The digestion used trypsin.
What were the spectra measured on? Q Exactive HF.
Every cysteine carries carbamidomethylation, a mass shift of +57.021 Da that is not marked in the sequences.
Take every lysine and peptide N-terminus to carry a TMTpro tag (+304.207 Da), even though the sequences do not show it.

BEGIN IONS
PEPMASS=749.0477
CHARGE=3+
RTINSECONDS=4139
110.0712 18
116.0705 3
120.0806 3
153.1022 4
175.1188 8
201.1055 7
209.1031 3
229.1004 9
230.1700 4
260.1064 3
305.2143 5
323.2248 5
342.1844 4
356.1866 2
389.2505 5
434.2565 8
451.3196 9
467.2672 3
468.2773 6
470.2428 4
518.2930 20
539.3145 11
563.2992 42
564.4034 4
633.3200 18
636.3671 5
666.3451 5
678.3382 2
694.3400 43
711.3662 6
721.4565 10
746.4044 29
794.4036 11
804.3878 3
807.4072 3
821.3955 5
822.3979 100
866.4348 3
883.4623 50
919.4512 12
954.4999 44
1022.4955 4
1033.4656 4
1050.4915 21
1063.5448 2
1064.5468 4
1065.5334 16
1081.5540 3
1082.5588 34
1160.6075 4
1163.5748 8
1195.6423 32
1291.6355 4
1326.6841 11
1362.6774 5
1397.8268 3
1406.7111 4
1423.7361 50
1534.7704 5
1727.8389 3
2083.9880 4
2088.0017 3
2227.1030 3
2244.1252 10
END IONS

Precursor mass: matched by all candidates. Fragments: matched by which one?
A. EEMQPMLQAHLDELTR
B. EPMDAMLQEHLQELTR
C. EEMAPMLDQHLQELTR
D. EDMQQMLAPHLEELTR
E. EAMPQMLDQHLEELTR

A, which is EEMQPMLQAHLDELTR. Matches (b and y ions) = 21 for A, 5 for B, 7 for C, 5 for D and 5 for E.

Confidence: 99%
Peaks accounted for:
822.3979 → b4
1423.7361 → y12
883.4623 → y7
954.4999 → y8
694.3400 → b3
563.2992 → b2
1082.5588 → y9
1195.6423 → y10
746.4044 → y6
1050.4915 → b6
518.2930 → y4
110.0712 → immonium H
633.3200 → y5
1065.5334 → y9-17
919.4512 → b5
1326.6841 → y11
794.4036 → a4
229.1004 → internal-PM
175.1188 → y1
434.2565 → b1
1163.5748 → b7
201.1055 → internal-PM-28
389.2505 → y3
666.3451 → a3
1534.7704 → y13-17
305.2143 → whole tag
1362.6774 → b9
470.2428 → internal-QPML
1064.5468 → y9-18
342.1844 → internal-PML
1291.6355 → b8
1406.7111 → y12-17
1022.4955 → a6
1033.4656 → b6-17
804.3878 → b4-18
209.1031 → internal-AH
1727.8389 → b12
866.4348 → y7-17
260.1064 → internal-MQ
678.3382 → internal-PMLQAH